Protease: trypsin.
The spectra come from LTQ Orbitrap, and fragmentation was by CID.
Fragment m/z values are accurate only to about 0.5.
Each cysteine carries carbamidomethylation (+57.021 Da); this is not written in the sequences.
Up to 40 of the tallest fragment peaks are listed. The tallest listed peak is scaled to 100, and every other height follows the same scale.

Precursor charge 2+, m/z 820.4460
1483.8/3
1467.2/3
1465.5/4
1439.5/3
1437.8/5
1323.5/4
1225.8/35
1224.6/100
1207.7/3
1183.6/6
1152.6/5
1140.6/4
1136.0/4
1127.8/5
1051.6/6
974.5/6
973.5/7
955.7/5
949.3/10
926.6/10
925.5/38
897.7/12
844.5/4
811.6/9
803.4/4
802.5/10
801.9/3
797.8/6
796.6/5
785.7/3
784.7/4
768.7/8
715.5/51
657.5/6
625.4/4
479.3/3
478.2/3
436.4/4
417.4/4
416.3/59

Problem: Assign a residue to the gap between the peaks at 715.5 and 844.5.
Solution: The interval measures 129.0 and matches glutamate (E), residue mass 129.0.

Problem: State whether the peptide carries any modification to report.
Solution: Nope.

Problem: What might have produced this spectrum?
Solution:
1) AIAALAREEPSDVAAR (confident, 99%)

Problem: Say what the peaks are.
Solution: 416.3 = y4, 417.4 = y4 isotope, 478.2 = y9-H2O^2+, 657.5 = y12^2+, 715.5 = y7, 796.6 = b8, 811.6 = parent-H2O^2+, 844.5 = y8, 925.5 = b9, 926.6 = b9 isotope, 973.5 = y9, 1183.6 = y11-NH3, 1207.7 = b12-NH3, 1224.6 = b12, 1225.8 = b12 isotope

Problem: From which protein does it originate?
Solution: NADP-dependent malic enzyme (GFL91_09150, A0A8I2KG75, Rhizobium leguminosarum), residues 362 to 377; number of other genes with the same peptide: 1.

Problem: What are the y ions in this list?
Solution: y4, y7, y8, y9 and y12.